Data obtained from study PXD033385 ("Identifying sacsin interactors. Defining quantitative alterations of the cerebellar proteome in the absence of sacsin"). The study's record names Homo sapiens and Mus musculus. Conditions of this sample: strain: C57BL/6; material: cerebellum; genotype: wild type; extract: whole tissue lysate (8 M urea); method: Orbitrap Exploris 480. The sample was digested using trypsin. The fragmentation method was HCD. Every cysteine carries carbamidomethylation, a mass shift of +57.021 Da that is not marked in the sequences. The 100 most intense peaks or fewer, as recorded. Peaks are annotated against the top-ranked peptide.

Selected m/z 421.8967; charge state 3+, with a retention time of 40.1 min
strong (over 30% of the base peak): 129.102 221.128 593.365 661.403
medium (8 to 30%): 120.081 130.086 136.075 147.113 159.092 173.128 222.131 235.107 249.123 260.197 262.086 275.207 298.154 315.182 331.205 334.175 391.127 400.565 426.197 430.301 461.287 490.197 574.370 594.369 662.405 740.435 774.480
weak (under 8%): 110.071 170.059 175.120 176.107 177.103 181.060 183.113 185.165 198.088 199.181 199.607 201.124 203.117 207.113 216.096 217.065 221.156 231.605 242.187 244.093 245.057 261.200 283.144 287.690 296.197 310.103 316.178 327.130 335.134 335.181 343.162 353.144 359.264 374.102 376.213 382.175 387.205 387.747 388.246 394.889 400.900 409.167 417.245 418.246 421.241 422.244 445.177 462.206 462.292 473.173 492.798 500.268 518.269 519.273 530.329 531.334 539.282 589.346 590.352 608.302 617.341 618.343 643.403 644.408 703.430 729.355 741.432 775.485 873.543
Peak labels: y(1)-H2O 129.102; y(1)-NH3 130.086; y(1) 147.113; imm(W) 159.092; b(2)-CH4SO 198.088; b(2)-NH3 245.057; b(2) 262.086; y(2) 275.207; y(4)++ 287.690; b(3)-CH4SO 327.130; y(5)++ 331.205; int NEV 343.162; b(3)-NH3 374.102; int SLW 387.205; y(6)++ 387.747; y(6)++ isotope 388.246; b(3) 391.127; p-CH4SO+++ 400.565; p-CH4SO+++ isotope 400.900; b(4)-CH4SO 426.197; y(3) 461.287; y(3) isotope 462.292; b(4)-NH3 473.173; b(4) 490.197; y(8)-H2O++ 492.798; b(5)-CH4SO 539.282; y(4) 574.370; y(5) 661.403; y(5) isotope 662.405; y(6) 774.480; y(6) isotope 775.485
First choice: M[Oxidation]NEVISLWKK
Match probability: 99%
Modified residues: oxidation on M1 | Matched intensity: 39% | Precursor neutral mass: 1262.668 Da | Order taken from the database: M1-N2
Likely interfering peptide: TFYAVLK/2 at m/z 421.24, with b(2) 249.123; y(2) 260.197; y(3) 359.264; y(4) 430.301; y(5) 593.365; y(6) 740.435